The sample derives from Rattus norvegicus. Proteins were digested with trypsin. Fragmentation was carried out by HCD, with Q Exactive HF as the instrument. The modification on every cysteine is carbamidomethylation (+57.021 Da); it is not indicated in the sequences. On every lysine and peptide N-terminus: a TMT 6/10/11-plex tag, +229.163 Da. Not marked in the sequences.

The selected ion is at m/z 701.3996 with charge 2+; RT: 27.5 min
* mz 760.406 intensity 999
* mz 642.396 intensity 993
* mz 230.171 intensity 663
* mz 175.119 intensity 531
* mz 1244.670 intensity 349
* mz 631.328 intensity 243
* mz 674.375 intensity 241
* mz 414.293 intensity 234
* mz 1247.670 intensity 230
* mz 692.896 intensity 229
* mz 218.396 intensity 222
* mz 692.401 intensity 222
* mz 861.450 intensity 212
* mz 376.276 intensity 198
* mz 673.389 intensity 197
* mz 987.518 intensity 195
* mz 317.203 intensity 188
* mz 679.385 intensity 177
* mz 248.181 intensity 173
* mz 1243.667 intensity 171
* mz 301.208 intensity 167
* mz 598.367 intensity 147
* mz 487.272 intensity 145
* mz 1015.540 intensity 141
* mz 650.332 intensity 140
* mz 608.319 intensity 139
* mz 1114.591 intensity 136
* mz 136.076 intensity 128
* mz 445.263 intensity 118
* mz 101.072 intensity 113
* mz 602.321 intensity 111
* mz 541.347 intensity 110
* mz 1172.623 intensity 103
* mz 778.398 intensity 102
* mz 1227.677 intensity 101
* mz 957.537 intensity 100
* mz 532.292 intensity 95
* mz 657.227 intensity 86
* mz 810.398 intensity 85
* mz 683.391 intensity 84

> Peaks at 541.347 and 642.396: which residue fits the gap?
The step is 101.049; threonine (T) has residue mass 101.048 and matches it.

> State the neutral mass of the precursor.
Take the m/z, subtract 1.00728, multiply what remains by 2, and you get 1400.785 Da.

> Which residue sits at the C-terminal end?
Arginine, i.e. R.

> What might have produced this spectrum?
SQSIDTPGVIR, 99%

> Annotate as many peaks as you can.
760.41 b5
642.40 y6
230.17 intact tag
175.12 y1
692.90 parent-H2O++ 13C
692.40 parent-H2O++
861.45 b6
317.20 b1
1114.59 b9
445.26 b2
101.07 imm(Q)
541.35 y5
1227.68 b10
957.54 y9
532.29 b3